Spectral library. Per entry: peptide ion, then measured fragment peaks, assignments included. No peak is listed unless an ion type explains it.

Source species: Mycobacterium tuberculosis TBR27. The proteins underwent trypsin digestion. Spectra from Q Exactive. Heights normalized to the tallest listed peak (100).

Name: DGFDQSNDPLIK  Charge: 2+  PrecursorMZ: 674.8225
Mz 1029.521 Int 22 <y9>
Mz 1012.495 Int 5 <y9-NH3>
Mz 1011.502 Int 2 <y9-H2O>
Mz 914.494 Int 9 <y8>
Mz 897.470 Int 16 <y8-NH3>
Mz 896.489 Int 3 <y8-H2O>
Mz 786.435 Int 36 <y7>
Mz 699.405 Int 10 <y6>
Mz 682.377 Int 2 <y6-NH3>
Mz 585.359 Int 7 <y5>
Mz 470.333 Int 89 <y4>
Mz 448.742 Int 4 <y8-H2O^2>
Mz 445.166 Int 2 <DQSN internal>
Mz 440.214 Int 2 <NDPL internal>
Mz 439.255 Int 2 <DPLI internal>
Mz 435.151 Int 11 <b4>
Mz 417.140 Int 5 <b4-H2O>
Mz 414.161 Int 2 <SNDP internal>
Mz 391.160 Int 2 <FDQ internal>
Mz 373.279 Int 4 <y3>
Mz 326.171 Int 3 <DPL internal>
Mz 324.228 Int 8 <PLI internal>
Mz 320.124 Int 16 <b3>
Mz 317.108 Int 2 <SND internal>
Mz 302.113 Int 7 <b3-H2O>
Mz 292.130 Int 4 <a3>
Mz 263.103 Int 12 <FD internal>
Mz 260.197 Int 20 <y2>
Mz 244.093 Int 9 <DQ internal>
Mz 242.186 Int 3 <y2-H2O>
Mz 235.108 Int 4 <FD-CO internal>
Mz 211.144 Int 17 <PL internal>
Mz 205.098 Int 4 <GF internal>
Mz 183.149 Int 6 <PL-CO internal>
Mz 177.102 Int 6 <GF-CO internal>
Mz 173.056 Int 8 <b2>
Mz 147.113 Int 21 <y1>
Mz 145.060 Int 3 <a2>
Mz 130.086 Int 12 <y1-NH3>
Mz 129.102 Int 6 <y1-H2O>
Mz 120.081 Int 100 <F immonium>
Confidence: 0.99

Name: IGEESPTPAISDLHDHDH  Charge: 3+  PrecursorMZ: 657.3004
Mz 1256.566 Int 47 <y11>
Mz 1159.507 Int 7 <y10>
Mz 1088.477 Int 14 <y9>
Mz 975.392 Int 41 <y8>
Mz 957.375 Int 6 <y8-H2O>
Mz 929.412 Int 12 <y17^2 M+1>
Mz 928.906 Int 8 <y17^2>
Mz 888.363 Int 9 <y7>
Mz 773.328 Int 18 <y6>
Mz 771.354 Int 14 <y14^2>
Mz 728.334 Int 18 <y13^2 M+1>
Mz 727.836 Int 18 <y13^2>
Mz 718.828 Int 5 <y13-H2O^2>
Mz 679.311 Int 12 <y12^2>
Mz 660.249 Int 16 <y5>
Mz 628.785 Int 100 <y11^2>
Mz 619.781 Int 22 <y11-H2O^2>
Mz 580.257 Int 8 <y10^2>
Mz 544.741 Int 11 <y9^2>
Mz 523.191 Int 18 <y4>
Mz 505.180 Int 6 <y4-H2O>
Mz 484.242 Int 8 <PAISD internal>
Mz 429.197 Int 7 <b4>
Mz 408.163 Int 22 <y3>
Mz 403.146 Int 11 <GEES internal>
Mz 367.198 Int 8 <PTPA internal>
Mz 346.122 Int 3 <EES internal>
Mz 328.114 Int 3 <EES-H2O internal>
Mz 316.114 Int 25 <GEE internal>
Mz 300.156 Int 17 <b3>
Mz 286.140 Int 5 <SPT internal>
Mz 282.181 Int 10 <PAI internal>
Mz 272.161 Int 7 <a3>
Mz 271.103 Int 16 <y2>
Mz 268.127 Int 5 <SPT-H2O internal>
Mz 259.092 Int 14 <EE internal>
Mz 253.094 Int 10 <y2-H2O>
Mz 241.083 Int 10 <EE-H2O internal>
Mz 217.082 Int 8 <ES internal>
Mz 199.108 Int 17 <PT internal>
Mz 199.072 Int 7 <ES-H2O internal>
Mz 187.071 Int 34 <GE internal>
Mz 185.092 Int 6 <SP internal>
Mz 171.113 Int 52 <b2>
Mz 169.097 Int 23 <PA internal>
Mz 159.076 Int 11 <GE-CO internal>
Mz 157.097 Int 3 <SP-CO internal>
Mz 156.077 Int 36 <y1>
Mz 143.118 Int 6 <a2>
Mz 141.102 Int 7 <PA-CO internal>
Confidence: 0.99

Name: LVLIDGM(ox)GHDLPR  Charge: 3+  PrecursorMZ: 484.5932
Mz 1062.534 Int 4 <y10-CH4SO>
Mz 1013.446 Int 16 <y9>
Mz 949.447 Int 34 <y9-CH4SO>
Mz 898.421 Int 7 <y8>
Mz 834.421 Int 16 <y8-CH4SO>
Mz 777.402 Int 3 <y7-CH4SO>
Mz 694.363 Int 23 <y6>
Mz 637.341 Int 11 <y5>
Mz 620.814 Int 9 <y11^2 M+1>
Mz 620.312 Int 7 <y11^2>
Mz 588.310 Int 14 <y11-CH4SO^2>
Mz 563.768 Int 16 <y10^2>
Mz 554.766 Int 4 <y10-H2O^2>
Mz 531.772 Int 12 <y10-CH4SO^2>
Mz 507.226 Int 31 <y9^2>
Mz 500.284 Int 17 <y4>
Mz 498.223 Int 2 <y9-H2O^2>
Mz 475.228 Int 30 <y9-CH4SO^2>
Mz 449.713 Int 19 <y8^2>
Mz 421.203 Int 3 <y7^2>
Mz 417.715 Int 20 <y8-CH4SO^2>
Mz 389.203 Int 3 <y7-CH4SO^2>
Mz 385.256 Int 28 <y3>
Mz 347.683 Int 7 <y6^2>
Mz 326.243 Int 5 <b3>
Mz 319.174 Int 6 <y5^2>
Mz 286.139 Int 2 <IDG internal>
Mz 272.172 Int 26 <y2>
Mz 255.146 Int 5 <y2-NH3>
Mz 229.119 Int 4 <ID internal>
Mz 227.176 Int 7 <LI internal>
Mz 213.160 Int 42 <b2>
Mz 201.124 Int 3 <ID-CO internal>
Mz 199.181 Int 44 <LI-CO internal>
Mz 185.165 Int 100 <a2>
Mz 175.119 Int 14 <y1>
Mz 158.092 Int 7 <y1-NH3>
Confidence: 0.99

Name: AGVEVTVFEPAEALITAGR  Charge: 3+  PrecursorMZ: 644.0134
Mz 998.560 Int 46 <y10>
Mz 932.479 Int 9 <b9>
Mz 914.462 Int 6 <b9-H2O>
Mz 901.511 Int 15 <y9>
Mz 830.470 Int 31 <y8>
Mz 812.464 Int 5 <y8-H2O>
Mz 785.418 Int 7 <b8-H2O>
Mz 701.429 Int 45 <y7>
Mz 656.361 Int 6 <b7>
Mz 630.393 Int 43 <y6>
Mz 557.294 Int 9 <b6>
Mz 539.281 Int 22 <b6-H2O>
Mz 517.309 Int 100 <y5>
Mz 499.783 Int 13 <y10^2>
Mz 482.258 Int 8 <PAEAL internal>
Mz 456.243 Int 8 <b5>
Mz 428.250 Int 7 <a5>
Mz 404.225 Int 91 <y4>
Mz 387.198 Int 6 <y4-NH3>
Mz 369.176 Int 17 <PAEA internal>
Mz 357.176 Int 20 <b4>
Mz 339.165 Int 7 <b4-H2O>
Mz 329.181 Int 7 <a4>
Mz 303.177 Int 23 <y3>
Mz 298.139 Int 29 <EPA internal>
Mz 277.118 Int 15 <FE internal>
Mz 272.124 Int 5 <AEA internal>
Mz 249.124 Int 4 <FE-CO internal>
Mz 247.143 Int 6 <VF internal>
Mz 232.140 Int 10 <y2>
Mz 229.118 Int 9 <VE internal>
Mz 228.134 Int 14 <b3>
Mz 219.148 Int 5 <VF-CO internal>
Mz 215.114 Int 6 <y2-NH3>
Mz 201.123 Int 12 <VT internal>
Mz 201.087 Int 11 <AE internal>
Mz 183.113 Int 12 <VT-H2O internal>
Mz 175.119 Int 14 <y1>
Mz 173.128 Int 7 <VT-CO internal>
Mz 173.092 Int 6 <TA internal>
Mz 169.097 Int 23 <PA internal>
Mz 158.093 Int 7 <y1-NH3>
Mz 141.102 Int 14 <PA-CO internal>
Mz 120.081 Int 23 <F immonium>
Confidence: 0.99

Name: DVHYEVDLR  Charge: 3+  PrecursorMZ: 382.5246
Mz 794.403 Int 5 <y6>
Mz 644.268 Int 17 <b5>
Mz 631.341 Int 3 <y5>
Mz 616.272 Int 4 <a5>
Mz 613.330 Int 3 <y5-H2O>
Mz 515.225 Int 13 <b4>
Mz 502.300 Int 6 <y4>
Mz 487.231 Int 4 <a4>
Mz 466.236 Int 2 <y7^2>
Mz 430.171 Int 5 <HYE internal>
Mz 412.162 Int 7 <HYE-H2O internal>
Mz 403.230 Int 45 <y3>
Mz 400.200 Int 2 <VHY internal>
Mz 386.203 Int 3 <y3-NH3>
Mz 385.217 Int 3 <y3-H2O>
Mz 352.162 Int 37 <b3>
Mz 334.151 Int 11 <b3-H2O>
Mz 301.130 Int 13 <HY internal>
Mz 293.111 Int 2 <YE internal>
Mz 288.203 Int 100 <y2>
Mz 273.136 Int 6 <HY-CO internal>
Mz 271.176 Int 6 <y2-NH3>
Mz 237.135 Int 6 <VH internal>
Mz 229.118 Int 3 <EV internal>
Mz 215.102 Int 2 <b2>
Mz 201.124 Int 9 <EV-CO internal>
Mz 187.108 Int 18 <a2>
Mz 175.119 Int 32 <y1>
Mz 158.092 Int 6 <y1-NH3>
Mz 136.076 Int 12 <Y immonium>
Confidence: 0.99